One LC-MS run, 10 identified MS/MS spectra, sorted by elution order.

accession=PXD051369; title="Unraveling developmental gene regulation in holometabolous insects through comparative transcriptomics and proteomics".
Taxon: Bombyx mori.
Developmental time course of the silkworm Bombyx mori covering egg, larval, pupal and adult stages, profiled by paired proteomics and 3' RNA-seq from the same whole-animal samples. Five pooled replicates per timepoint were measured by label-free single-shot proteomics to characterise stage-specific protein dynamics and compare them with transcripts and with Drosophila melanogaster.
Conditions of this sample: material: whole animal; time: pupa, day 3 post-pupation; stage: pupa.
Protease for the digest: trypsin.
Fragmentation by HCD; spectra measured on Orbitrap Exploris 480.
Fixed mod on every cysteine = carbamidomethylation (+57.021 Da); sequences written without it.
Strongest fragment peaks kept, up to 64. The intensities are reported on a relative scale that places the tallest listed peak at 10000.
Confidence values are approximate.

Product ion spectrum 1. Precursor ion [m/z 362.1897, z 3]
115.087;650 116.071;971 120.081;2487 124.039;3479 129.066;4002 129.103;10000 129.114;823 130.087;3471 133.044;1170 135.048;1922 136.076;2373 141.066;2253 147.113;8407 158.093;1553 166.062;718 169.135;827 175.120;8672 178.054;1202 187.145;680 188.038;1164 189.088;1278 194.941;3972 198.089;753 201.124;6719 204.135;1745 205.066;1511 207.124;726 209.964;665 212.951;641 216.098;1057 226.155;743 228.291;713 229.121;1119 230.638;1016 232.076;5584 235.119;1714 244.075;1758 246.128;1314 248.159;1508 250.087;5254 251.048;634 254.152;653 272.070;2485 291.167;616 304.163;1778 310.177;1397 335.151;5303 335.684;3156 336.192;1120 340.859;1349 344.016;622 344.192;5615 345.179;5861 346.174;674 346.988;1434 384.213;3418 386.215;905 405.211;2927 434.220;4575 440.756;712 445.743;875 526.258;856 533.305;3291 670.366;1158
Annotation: imm. R 129.114; b2-CH4SO 141.066; y1-NH3 158.093; y1 175.120; b2 205.066; b3-CH4SO 254.152; y2 304.163; y5^2 335.684; precursor-CH4SO^3 340.859; y6^2 384.213; y3 405.211; y7^2 440.756; y4 533.305; y5 670.366
Best hit: GM(ox)IPHKTER
Certainty: 0.99
Competing matches: none found
Chemical formula: C45H77N15O14S; Share of listed intensity explained: 22%; Protein match: Large ribosomal subunit protein uL13 (RpL13A, Q5UAS5); Position in protein: 88-96; Taxon: Bombyx mori

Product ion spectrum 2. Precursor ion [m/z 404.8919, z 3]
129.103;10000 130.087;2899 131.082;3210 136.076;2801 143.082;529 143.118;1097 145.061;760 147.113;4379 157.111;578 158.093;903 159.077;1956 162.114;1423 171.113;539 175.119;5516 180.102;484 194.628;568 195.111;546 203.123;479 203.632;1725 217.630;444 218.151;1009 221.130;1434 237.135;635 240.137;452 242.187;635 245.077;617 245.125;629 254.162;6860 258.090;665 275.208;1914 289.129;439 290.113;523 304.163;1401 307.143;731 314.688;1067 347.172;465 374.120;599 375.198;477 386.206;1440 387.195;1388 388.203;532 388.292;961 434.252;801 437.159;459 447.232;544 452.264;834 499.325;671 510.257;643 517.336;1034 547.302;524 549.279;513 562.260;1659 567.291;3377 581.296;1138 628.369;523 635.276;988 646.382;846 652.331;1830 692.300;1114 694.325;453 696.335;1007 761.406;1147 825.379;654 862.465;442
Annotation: y1-H2O 129.103; y1-NH3 130.087; y1 147.113; b4-H2O^2 217.630; b2-NH3 237.135; b2 254.162; y2 275.208; y5-H2O^2 314.688; int. DEE 374.120; y3 388.292; b4-H2O 434.252; b4 452.264; y4-H2O 499.325; y4 517.336; b5-H2O 549.279; b5 567.291; y5-H2O 628.369; y5 646.382; b6 696.335; y6 761.406; b7 825.379; y7 862.465
Best hit: RPPTDEEIKK
Certainty: 0.99
Competing matches: none found
Chemical formula: C52H89N15O18; Share of listed intensity explained: 48%

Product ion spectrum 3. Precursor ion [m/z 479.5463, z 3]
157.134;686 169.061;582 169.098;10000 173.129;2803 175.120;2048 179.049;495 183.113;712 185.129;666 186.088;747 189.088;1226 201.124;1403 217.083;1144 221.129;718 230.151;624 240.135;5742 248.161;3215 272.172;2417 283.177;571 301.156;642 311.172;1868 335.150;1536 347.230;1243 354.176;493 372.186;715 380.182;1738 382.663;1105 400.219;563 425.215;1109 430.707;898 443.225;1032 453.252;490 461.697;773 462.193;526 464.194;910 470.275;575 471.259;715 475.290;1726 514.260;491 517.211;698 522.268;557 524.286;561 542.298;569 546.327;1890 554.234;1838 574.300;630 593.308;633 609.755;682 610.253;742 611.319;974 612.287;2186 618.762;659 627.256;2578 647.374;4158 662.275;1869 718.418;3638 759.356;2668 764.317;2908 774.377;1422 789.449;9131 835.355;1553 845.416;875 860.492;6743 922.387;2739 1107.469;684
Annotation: a2 173.129; y1 175.120; b2-H2O 183.113; b2 201.124; y2 335.150; y5^2 382.663; y7^2 461.697; y3 464.194; y8-NH3^2 517.211; y9^2 554.234; y10-H2O^2 609.755; y10-H2O^2 13C 610.253; y10^2 618.762; y4 627.256; y11^2 662.275; y5 764.317; y6 835.355; y7 922.387; y9 1107.469
Best hit: LSEGQSAHYECR
Certainty: 0.99
Competing matches: none found
Chemical formula: C58H89N19O22S; Share of listed intensity explained: 26%; Protein match: KETTIN (Bmkettin, Q8T103); Position in protein: 1857-1868; Taxon: Bombyx mori

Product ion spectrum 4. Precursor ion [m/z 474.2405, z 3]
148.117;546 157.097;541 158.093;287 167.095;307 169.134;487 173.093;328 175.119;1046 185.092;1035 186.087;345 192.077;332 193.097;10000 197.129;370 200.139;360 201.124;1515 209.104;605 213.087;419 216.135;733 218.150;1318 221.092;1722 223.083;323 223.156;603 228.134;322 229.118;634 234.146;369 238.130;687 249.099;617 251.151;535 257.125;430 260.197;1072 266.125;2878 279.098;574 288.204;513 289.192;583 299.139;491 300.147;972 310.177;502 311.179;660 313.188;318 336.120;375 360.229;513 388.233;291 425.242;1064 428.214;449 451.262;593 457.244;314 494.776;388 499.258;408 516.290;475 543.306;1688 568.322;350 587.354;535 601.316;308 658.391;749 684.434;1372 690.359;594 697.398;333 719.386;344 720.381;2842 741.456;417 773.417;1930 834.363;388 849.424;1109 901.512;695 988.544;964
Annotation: int. PS-CO 157.097; int. NA-CO 158.093; int. PS 185.092; int. NA 186.087; a2 193.097; y2-H2O 200.139; y2-NH3 201.124; int. DP 213.087; int. SK 216.135; y2 218.150; b2 221.092; int. LN 228.134; int. NAA 257.125; int. YD 279.098; int. PSK 313.188; b3 336.120; y4 360.229; int. DPSK 428.214; y9^2 451.262; y5-NH3 457.244; y10^2 494.776; y11^2 543.306; y6 587.354; y7 658.391; y8 773.417; b8 834.363; y9 901.512; y10 988.544
Best hit: GYDPSKDALNAAAK
Certainty: 0.99
Competing matches: none found
Chemical formula: C61H97N17O22; Share of listed intensity explained: 54%; Protein match: 3-hydroxyisobutyrate dehydrogenase (Hibadh, B3GQU6); Position in protein: 53-66; Taxon: Bombyx mori
Probably mixed in: VEGFQVNR (2+), giving y1 175.119; b2 229.118; y3 388.233; y4 516.290; y6 720.381; y7 849.424

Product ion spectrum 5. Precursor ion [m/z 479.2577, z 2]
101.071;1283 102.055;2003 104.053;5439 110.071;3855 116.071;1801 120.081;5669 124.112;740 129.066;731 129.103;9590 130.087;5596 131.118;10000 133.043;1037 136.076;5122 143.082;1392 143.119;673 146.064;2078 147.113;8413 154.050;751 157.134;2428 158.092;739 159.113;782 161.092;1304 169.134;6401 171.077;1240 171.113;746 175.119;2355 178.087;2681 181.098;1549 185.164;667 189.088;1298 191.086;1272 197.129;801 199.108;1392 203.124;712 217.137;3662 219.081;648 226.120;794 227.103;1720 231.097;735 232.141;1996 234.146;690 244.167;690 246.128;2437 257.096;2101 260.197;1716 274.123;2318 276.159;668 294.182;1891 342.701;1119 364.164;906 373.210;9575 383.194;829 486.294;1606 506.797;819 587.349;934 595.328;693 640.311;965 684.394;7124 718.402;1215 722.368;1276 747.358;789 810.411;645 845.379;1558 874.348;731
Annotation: imm. E 102.055; y1-H2O 129.103; y1-NH3 130.087; imm. C(cam) 133.043; y1 147.113; a2 246.128; b2 274.123; y2 276.159; y6^2 342.701; y3 373.210; y4 486.294; y6 684.394
Best hit: LCPTLPEK
Certainty: 0.99
Competing matches: none found
Chemical formula: C42H72N10O13S; Share of listed intensity explained: 35%

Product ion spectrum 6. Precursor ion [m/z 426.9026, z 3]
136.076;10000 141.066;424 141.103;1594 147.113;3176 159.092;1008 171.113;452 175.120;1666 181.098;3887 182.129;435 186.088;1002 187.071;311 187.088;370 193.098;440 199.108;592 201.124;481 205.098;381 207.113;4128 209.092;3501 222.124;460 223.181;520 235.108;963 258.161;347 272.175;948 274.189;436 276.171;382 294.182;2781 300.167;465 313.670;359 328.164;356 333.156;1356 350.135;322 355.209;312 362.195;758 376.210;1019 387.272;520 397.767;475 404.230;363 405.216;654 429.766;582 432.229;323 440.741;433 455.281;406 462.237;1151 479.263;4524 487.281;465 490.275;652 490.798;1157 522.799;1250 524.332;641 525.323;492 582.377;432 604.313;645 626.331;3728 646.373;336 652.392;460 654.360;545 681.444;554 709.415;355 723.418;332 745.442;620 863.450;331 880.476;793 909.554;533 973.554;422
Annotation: imm. Y 136.076; y1 147.113; a2 207.113; b2 235.108; int. YAD 350.135; y7-CH4SO^2 397.767; y7^2 429.766; y8-CH4SO^2 455.281; y8^2 487.281; y4 490.275; y9-CH4SO^2 490.798; y9^2 522.799; y5-CH4SO 582.377; y5 646.373; y6-CH4SO 681.444; y6 745.442; y8-CH4SO 909.554; y8 973.554
Best hit: AYADLVRPM(ox)VK
Certainty: 0.99
Competing matches: none found
Chemical formula: C57H95N15O16S; Share of listed intensity explained: 38%; Protein match: Adenylosuccinate synthetase (A0A8R2R9Y5); Position in protein: 218-228; Taxon: Bombyx mori
Probably mixed in: LWVGNGQHIVR (3+), giving y1 175.120; y2 274.189; y3 387.272; y4 524.332; y5 652.392; y6 709.415; y8 880.476

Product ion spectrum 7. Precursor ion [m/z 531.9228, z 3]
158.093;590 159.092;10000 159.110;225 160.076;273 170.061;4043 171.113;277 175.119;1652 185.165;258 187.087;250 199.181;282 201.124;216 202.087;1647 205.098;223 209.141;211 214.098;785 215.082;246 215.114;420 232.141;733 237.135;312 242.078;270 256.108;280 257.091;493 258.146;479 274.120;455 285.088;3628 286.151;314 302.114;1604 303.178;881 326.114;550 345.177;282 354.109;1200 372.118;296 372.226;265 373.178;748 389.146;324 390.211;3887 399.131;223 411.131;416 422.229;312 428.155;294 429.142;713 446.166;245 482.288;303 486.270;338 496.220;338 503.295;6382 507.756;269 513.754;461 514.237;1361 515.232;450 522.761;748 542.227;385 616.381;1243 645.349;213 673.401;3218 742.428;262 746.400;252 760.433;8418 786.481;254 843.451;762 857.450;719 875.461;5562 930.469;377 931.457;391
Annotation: y1-NH3 158.093; y1 175.119; b2-H2O 187.087; b2 205.098; y2-NH3 215.114; y2 232.141; y7^2 422.229; y4 482.288; y5 645.349; y6 746.400; y7 843.451
Best hit: FGTQADMPTYHIGR
Certainty: 0.90
Competing matches: none found
Chemical formula: C70H104N20O21S; Share of listed intensity explained: 8%; Protein match: TRUD domain-containing protein (A0A8R2R3N1); Position in protein: 336-349; Taxon: Bombyx mori
Probably mixed in: WDSGIISAGR (2+), giving b2 302.114; y3 303.178; b3 389.146; y4 390.211; b4 446.166; y5 503.295; y6 616.381; y7 673.401; y8 760.433; y9 875.461

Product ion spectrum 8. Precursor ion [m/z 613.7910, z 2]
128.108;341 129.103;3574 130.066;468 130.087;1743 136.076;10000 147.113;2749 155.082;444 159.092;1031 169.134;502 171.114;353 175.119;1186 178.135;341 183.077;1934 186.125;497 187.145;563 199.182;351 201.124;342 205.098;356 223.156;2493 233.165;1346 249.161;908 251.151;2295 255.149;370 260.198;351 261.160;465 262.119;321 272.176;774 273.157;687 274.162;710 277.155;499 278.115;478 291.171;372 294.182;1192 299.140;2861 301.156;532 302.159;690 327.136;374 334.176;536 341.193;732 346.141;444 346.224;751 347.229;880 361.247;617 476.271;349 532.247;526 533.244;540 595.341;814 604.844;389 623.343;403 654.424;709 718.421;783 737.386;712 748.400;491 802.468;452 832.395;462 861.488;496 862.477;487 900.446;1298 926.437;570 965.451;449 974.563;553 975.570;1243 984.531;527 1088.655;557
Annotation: y1-H2O 129.103; y1-NH3 130.087; imm. Y 136.076; y1 147.113; y2 260.198; a2 299.140; b2 327.136; y3 361.247; y4 476.271; y5 623.343; y6 737.386; y7 900.446
Best hit: YYYNFDTLK
Certainty: 0.99
Competing matches: none found
Chemical formula: C60H79N11O17; Share of listed intensity explained: 41%; Protein match: Wnt inhibitory factor 1 (692919, A0A8R2QSE0); Position in protein: 99-107; Taxon: Bombyx mori

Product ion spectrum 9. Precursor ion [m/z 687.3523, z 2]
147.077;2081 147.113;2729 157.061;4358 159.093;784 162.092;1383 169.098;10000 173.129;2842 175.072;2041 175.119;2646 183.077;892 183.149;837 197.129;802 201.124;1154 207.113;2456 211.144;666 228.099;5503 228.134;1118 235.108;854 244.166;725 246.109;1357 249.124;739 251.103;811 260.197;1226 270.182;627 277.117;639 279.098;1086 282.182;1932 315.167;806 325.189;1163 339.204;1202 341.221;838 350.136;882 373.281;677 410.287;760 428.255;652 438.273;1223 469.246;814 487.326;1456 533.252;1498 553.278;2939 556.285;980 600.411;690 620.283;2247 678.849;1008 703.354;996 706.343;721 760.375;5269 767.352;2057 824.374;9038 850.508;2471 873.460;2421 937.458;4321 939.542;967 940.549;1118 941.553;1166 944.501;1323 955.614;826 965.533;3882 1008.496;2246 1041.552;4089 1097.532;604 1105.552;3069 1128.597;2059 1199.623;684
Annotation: a2 147.077; y1 147.113; b2-H2O 157.061; b2 175.072; b3-H2O 228.099; b3 246.109; y2 260.197; int. SIN 315.167; int. INL 341.221; int. AYD 350.136; y3 373.281; int. SINL 428.255; y4 487.326; y9-NH3^2 556.285; y5 600.411; y7 850.508; y8 965.533; y9 1128.597
Best hit: SSAYDYSINLLK
Certainty: 0.99
Competing matches: none found
Chemical formula: C62H96N14O21; Share of listed intensity explained: 29%; Protein match: Chorion peroxidase (A0A8R2QSE3); Position in protein: 40-51; Taxon: Bombyx mori

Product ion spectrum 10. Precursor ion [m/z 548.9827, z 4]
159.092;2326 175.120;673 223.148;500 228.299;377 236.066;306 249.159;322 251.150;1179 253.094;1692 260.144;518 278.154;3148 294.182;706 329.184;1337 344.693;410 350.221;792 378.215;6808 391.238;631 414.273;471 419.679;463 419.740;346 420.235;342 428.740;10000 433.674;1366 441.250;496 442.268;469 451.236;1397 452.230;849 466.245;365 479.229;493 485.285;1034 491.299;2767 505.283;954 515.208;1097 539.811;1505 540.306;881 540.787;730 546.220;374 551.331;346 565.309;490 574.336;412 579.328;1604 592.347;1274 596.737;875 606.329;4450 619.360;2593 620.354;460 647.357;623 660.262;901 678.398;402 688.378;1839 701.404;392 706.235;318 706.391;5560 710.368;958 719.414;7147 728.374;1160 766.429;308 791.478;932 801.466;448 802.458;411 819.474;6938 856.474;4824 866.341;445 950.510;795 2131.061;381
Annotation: imm. W 159.092; b2 253.094; y2 294.182; b7^2 433.674; y3 441.250; b8^2 515.208; b9^2 596.737; b7 866.341
Best hit: DHPESYHYYMWNEFFK
Certainty: 0.90
Competing matches: none found
Chemical formula: C105H129N23O28S; Share of listed intensity explained: 9%